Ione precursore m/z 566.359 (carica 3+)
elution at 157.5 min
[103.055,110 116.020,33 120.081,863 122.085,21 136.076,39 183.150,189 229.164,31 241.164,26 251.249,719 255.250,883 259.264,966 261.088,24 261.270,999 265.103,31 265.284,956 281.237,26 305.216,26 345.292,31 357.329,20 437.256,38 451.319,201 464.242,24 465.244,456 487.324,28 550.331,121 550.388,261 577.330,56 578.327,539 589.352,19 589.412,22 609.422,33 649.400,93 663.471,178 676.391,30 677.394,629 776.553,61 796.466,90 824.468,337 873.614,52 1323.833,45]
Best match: [TMTpro]-C[Carbamidomethyl]LVFPLIVK[TMTpro]
ID confidence: firm
Could also be: none in contention
Mods: a TMTpro tag on the N-terminus, carbamidomethylation on C1 and a TMTpro tag on K9 | Formula: C69[13C]14H139N13[15N]4O17S | Calculated mass: 1696.0607 Da | Share of listed intensity explained: 42% | Bonds covered: 8 of 8 | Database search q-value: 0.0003 | Precursor neutral mass: 1696.055 Da
Fragment matches:
[103.055,110 [unknown] 116.020,33 [unknown] 120.081,863 [imm(F)] 122.085,21 [unknown] 136.076,39 [unknown] 183.150,189 [unknown] 229.164,31 [unknown] 241.164,26 [unknown] 251.249,719 [unknown] 255.250,883 [unknown] 259.264,966 [unknown] 261.088,24 [unknown] 261.270,999 [unknown] 265.103,31 [unknown] 265.284,956 [unknown] 281.237,26 [unknown] 305.216,26 [cleaved tag] 345.292,31 [unknown] 357.329,20 [unknown] 437.256,38 [unknown] 451.319,201 [y(1)] 464.242,24 [unknown] 465.244,456 [b(1)] 487.324,28 [unknown] 550.331,121 [a(2)] 550.388,261 [y(2)] 577.330,56 [unknown] 578.327,539 [b(2)] 589.352,19 [unknown] 589.412,22 [unknown] 609.422,33 [unknown] 649.400,93 [a(3)] 663.471,178 [y(3)] 676.391,30 [unknown] 677.394,629 [b(3)] 776.553,61 [y(4)] 796.466,90 [a(4)] 824.468,337 [b(4)] 873.614,52 [y(5)] 1323.833,45 [unknown]]

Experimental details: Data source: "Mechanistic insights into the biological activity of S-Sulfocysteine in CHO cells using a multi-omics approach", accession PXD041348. Biological source: Cricetulus griseus. The sample: run type: fraction series; strain: CHO-K1 GS; material: cells; extract: tryptic peptides, high pH reversed-phase fraction; fraction: fraction 4. The protease here was trypsin. Instrument: timsTOF Pro.